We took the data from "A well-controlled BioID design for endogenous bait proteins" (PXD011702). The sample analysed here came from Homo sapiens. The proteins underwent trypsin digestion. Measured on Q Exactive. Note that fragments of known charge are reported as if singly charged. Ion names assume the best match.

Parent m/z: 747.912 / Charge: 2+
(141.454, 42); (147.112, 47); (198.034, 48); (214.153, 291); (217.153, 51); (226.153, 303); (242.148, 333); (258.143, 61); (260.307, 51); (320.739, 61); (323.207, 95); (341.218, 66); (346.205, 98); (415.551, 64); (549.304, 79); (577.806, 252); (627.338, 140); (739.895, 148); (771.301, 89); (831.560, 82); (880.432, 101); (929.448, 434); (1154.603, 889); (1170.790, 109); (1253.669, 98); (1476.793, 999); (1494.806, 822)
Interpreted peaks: [(147.11, "y1"), (346.21, "y3"), (929.45, "y8"), (1154.60, "y10"), (577.81, "y10^2+"), (1253.67, "y11"), (627.34, "y11^2+"), (242.15, "b2"), (341.22, "b3"), (258.14, "y2-NH3"), (323.21, "b3-H2O"), (214.15, "a2"), (1494.81, "parent"), (226.15, "PK internal")]
Best match: QIVPKPEEEVAQK (probable)
Modified residues: none | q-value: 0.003 | Protein match: Large ribosomal subunit protein uL22 (RPL17, P18621) | Location: 155-167 | Organism: Homo sapiens | Observed mass: 1493.809 Da | Specificity: one end was not made by the enzyme